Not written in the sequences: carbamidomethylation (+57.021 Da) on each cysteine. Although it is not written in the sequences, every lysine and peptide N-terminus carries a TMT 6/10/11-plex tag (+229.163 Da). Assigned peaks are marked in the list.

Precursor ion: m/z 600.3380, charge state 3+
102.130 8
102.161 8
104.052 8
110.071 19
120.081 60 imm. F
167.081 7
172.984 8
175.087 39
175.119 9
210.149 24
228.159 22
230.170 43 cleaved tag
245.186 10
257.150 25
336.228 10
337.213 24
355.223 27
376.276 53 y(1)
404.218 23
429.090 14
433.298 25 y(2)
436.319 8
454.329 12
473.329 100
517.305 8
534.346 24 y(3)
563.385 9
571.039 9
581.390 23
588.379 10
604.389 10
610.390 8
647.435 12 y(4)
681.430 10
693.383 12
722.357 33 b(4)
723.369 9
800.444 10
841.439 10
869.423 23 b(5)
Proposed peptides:
  FDTEFPSVLTGK (prob. 0.99)
Mods: only the fixed ones
Calculated mass: 1797.9918 Da
Mass error: +0.2 ppm
Backbone bonds with an ion: 6 of 11
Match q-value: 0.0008
Protein match: RCG38117 (Chic1, A6IUY9)
Neutral mass: 1797.992 Da
Order not shown by the fragments: F1-E4, P6-V8

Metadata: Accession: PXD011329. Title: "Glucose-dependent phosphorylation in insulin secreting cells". Biological source: Rattus norvegicus. Conditions of this sample: strain: INS-1E; material: cell lysate; medium: Krebs-Ringer bicarbonate HEPES buffer; multiplexed conditions: high glucose 16.7 mM and low glucose 2.5 mM at 5, 30 and 60 min. Protein digestion was performed with trypsin. Spectra were acquired on LTQ Orbitrap Elite.